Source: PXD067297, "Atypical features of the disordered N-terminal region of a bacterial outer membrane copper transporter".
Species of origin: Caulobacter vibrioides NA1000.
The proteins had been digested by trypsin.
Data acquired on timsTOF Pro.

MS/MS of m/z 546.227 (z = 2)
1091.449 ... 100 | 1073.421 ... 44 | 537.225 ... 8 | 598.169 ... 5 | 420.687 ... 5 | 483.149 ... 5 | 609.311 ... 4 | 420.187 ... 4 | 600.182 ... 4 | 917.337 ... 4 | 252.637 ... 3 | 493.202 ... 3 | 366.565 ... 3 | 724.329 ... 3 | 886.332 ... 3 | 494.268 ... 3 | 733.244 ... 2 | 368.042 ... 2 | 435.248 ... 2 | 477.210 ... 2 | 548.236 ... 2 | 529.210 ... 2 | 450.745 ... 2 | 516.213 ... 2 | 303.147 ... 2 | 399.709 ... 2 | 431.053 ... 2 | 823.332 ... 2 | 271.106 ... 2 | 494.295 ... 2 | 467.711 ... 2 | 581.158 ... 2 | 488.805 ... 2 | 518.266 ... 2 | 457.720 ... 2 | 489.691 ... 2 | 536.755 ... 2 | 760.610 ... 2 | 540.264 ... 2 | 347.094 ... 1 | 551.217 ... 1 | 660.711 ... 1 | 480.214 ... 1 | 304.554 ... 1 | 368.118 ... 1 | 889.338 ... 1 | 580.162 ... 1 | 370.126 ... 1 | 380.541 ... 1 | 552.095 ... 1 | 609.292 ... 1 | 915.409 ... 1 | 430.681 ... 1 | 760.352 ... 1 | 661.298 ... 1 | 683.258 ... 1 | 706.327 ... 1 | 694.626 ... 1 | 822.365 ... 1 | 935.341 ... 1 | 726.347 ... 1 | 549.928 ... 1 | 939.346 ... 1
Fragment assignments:
* 609.311 = y4
* 724.329 = y5 +D
* 420.187 = y6²⁺ +D
* 368.118 = b3 +HDD
* 483.149 = b4 +D
* 598.169 = b5 +D
* 917.337 = b7 +YR
* 706.327 = y5-H2O
* 580.162 = b5-H2O
* 889.338 = a7
* 537.225 = precursor-H2O²⁺
* 1091.449 = precursor
Leading candidate: HDDDDYRR [0.90]
Molecular formula: C43H62N16O18 | Matched intensity: 50% | Bond coverage: 5 of 7 | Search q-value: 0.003 | Protein match: Zn finger TFIIB-family transcription factor (CCNA_02595, A0A0H3CCI4) | Precursor neutral mass: 1090.439 Da | Order not shown by the fragments: H1-D2, Y6-R7